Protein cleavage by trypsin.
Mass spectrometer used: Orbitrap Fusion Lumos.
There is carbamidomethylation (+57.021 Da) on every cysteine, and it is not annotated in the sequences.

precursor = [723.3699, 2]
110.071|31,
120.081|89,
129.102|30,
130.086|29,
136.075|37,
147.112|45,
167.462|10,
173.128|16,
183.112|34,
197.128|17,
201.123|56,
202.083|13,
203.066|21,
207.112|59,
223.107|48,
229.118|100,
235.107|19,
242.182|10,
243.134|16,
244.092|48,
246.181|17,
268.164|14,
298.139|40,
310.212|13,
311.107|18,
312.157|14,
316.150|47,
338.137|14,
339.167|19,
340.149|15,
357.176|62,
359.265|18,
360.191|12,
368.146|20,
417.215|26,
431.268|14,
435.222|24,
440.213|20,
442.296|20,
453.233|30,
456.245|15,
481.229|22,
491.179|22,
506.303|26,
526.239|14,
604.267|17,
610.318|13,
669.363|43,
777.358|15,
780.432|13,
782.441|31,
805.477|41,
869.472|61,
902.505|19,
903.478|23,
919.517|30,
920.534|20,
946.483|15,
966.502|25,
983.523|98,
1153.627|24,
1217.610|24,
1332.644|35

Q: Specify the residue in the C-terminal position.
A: K, that is, lysine.

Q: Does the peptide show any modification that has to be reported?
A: Modified: yes (oxidation on M9).

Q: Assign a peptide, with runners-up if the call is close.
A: IDSFNSLYM[Oxidation]LVK [high]

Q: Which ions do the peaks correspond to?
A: immonium F 120.08, y1-H2O 129.10, y1-NH3 130.09, immonium Y 136.08, y1 147.11, a2 201.12, internal NS 202.08, internal DS 203.07, internal SF-CO 207.11, b2 229.12, internal SF 235.11, y2 246.18, b3-H2O 298.14, internal YM[Oxidation] 311.11, b3 316.15, y3 359.27, internal M[Oxidation]LV 360.19, y4 506.30, y5 669.36, y6 782.44, y7-CH4SO 805.48, y7 869.47, y8-CH4SO 919.52, y8-NH3 966.50, y8 983.52, y10-CH4SO 1153.63, y10 1217.61, y11 1332.64